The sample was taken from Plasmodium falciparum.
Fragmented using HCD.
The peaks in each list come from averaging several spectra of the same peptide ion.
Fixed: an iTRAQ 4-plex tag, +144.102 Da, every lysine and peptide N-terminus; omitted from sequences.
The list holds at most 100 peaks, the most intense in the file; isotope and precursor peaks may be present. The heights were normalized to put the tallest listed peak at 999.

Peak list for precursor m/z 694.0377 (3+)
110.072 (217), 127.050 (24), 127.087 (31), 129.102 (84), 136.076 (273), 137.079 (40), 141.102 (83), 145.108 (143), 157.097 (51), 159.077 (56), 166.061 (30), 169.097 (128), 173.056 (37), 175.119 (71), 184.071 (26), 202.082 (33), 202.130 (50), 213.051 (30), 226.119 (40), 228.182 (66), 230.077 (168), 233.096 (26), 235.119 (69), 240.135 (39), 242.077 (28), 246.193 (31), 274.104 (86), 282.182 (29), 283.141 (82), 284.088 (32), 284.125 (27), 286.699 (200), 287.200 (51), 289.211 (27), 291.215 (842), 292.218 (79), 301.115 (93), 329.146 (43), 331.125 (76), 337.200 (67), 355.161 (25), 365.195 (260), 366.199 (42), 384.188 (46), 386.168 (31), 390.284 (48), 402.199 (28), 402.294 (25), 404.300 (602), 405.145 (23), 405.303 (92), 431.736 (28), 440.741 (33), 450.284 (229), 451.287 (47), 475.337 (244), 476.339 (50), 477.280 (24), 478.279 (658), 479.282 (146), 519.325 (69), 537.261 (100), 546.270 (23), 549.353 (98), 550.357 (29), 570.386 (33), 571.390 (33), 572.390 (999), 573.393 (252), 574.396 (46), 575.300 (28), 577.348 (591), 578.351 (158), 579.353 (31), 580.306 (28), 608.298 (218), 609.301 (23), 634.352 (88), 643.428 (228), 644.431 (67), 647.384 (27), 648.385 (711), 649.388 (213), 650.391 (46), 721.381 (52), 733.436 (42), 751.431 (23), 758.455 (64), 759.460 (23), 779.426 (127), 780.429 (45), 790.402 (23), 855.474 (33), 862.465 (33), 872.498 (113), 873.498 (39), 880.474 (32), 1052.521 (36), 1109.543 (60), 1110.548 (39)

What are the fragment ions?
m/z 572.390: y4+
m/z 291.215: y1+
m/z 648.385: b5+
m/z 478.279: b3+
m/z 404.300: y2+
m/z 577.348: b4+
m/z 136.076: imm Y
m/z 365.195: b2+
m/z 573.393: y4+ M+1
m/z 475.337: y3+
m/z 450.284: a3+
m/z 643.428: y5+
m/z 649.388: b5+ M+1
m/z 286.699: y4++
m/z 230.077: internal ND
m/z 578.351: b4+ M+1
m/z 479.282: b3+ M+1
m/z 145.108: intact tag
m/z 169.097: internal AP
m/z 779.426: b6+
m/z 872.498: y7+
m/z 549.353: a4+
m/z 301.115: internal NDA
m/z 405.303: y2+ M+1
m/z 274.104: internal TGD
m/z 129.102: internal GV-CO
m/z 141.102: internal AP-CO
m/z 292.218: y1+ M+1
m/z 331.125: internal TGDG
m/z 337.200: a2+
m/z 644.431: y5+ M+1
m/z 758.455: y6+
m/z 1109.543: b10+
m/z 159.077: internal TG
m/z 157.097: internal GV
m/z 287.200: y4++ M+1
m/z 476.339: y3+ M+1
m/z 202.130: b1+
m/z 451.287: a3+ M+1
m/z 574.396: y4+ M+2
m/z 650.391: b5+ M+2
m/z 780.429: b6+ M+1
m/z 329.146: internal VND
m/z 366.199: b2+ M+1
m/z 137.079: imm Y M+1
m/z 240.135: internal APA
m/z 873.498: y7+ M+1
m/z 1110.548: b10+ M+1
m/z 173.056: internal GD
m/z 1052.521: b9+
m/z 202.082: internal ND-CO
m/z 862.465: b7-H2O+
m/z 855.474: y7-NH3+
m/z 880.474: b7+
m/z 579.353: b4+ M+2
m/z 386.168: internal DGVN
m/z 282.182: internal PAL
m/z 550.357: a4+ M+1
m/z 284.125: internal DAP
m/z 233.096: internal MT
m/z 355.161: internal DAPA
m/z 477.280: y8-H2O++
m/z 751.431: a6+
m/z 405.145: internal MTGD
m/z 759.460: y6+ M+1

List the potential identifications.
GYLVAMTGDGVNDAPALK, probability 99%

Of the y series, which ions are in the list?
y1, y2, y3, y4, y5, y6 and y7.

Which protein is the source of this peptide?
P-type sodium-transporting ATPase4 (ATP4, A0A143ZZK9), residues 857 to 874.